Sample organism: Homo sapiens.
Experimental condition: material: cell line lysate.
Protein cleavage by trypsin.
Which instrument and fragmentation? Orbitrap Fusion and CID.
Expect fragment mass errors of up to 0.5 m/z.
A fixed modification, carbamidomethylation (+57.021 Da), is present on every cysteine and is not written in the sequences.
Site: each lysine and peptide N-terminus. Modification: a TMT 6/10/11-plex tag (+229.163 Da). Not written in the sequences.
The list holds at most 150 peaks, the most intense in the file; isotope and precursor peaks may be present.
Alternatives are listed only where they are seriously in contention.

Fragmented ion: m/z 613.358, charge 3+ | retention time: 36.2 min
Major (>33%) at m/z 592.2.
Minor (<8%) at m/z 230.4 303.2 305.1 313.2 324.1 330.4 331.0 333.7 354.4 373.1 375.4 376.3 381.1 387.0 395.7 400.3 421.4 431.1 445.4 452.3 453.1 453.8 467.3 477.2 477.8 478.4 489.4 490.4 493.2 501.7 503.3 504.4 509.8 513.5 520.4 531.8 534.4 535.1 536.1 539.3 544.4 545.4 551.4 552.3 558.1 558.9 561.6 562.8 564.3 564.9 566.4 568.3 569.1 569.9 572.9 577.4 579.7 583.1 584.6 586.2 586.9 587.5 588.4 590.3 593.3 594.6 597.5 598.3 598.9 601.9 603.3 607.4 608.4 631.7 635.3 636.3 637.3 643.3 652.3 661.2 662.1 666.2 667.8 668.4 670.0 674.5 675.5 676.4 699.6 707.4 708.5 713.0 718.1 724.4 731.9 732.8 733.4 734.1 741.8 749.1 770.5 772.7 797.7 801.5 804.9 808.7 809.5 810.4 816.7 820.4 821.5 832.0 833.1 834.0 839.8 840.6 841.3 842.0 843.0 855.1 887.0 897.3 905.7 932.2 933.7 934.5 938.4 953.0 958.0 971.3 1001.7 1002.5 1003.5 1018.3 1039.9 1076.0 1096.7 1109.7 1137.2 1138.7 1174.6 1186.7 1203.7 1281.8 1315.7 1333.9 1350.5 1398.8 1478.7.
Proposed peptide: M(ox)NREEILAFIK
Assignment confidence: near certain
Formula: C77[13C]8H142N18[15N]2O22S
Calculated monoisotopic mass: 1837.0537 Da
Neutral mass: 1837.052 Da
Residues the ladder does not order: M1-L7
Assignments: 376.3: y1, 489.4: y2, 490.4: y2 iso1, 566.4: b7(2+), 601.9: b8(2+), 607.4: parent-H2O(3+), 636.3: y3, 675.5: b9(2+), 707.4: y4, 708.5: y4 iso1